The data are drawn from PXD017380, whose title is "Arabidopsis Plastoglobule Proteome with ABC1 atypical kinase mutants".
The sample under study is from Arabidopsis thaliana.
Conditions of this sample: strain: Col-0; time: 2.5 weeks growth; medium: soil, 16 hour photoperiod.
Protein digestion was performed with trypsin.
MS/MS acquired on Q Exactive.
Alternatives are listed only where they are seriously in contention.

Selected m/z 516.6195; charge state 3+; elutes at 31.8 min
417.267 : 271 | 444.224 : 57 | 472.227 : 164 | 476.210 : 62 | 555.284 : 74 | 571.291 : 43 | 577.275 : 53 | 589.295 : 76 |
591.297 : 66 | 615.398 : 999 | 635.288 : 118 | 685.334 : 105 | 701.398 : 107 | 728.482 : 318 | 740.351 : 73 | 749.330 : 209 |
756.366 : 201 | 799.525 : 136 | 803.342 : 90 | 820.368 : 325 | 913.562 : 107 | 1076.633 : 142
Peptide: M(+15.99)PNIYNALVVK(+57.02)GR 35%
Neutral mass: 1546.837 Da
Explained peaks: 615.40 [y5], 820.37 [b7], 728.48 [y6], 417.27 [y3], 749.33 [b6], 472.23 [b4], 1076.63 [y9], 799.53 [y7], 635.29 [b5], 913.56 [y8], 685.33 [b6-64], 803.34 [b7-17], 571.29 [b5-64]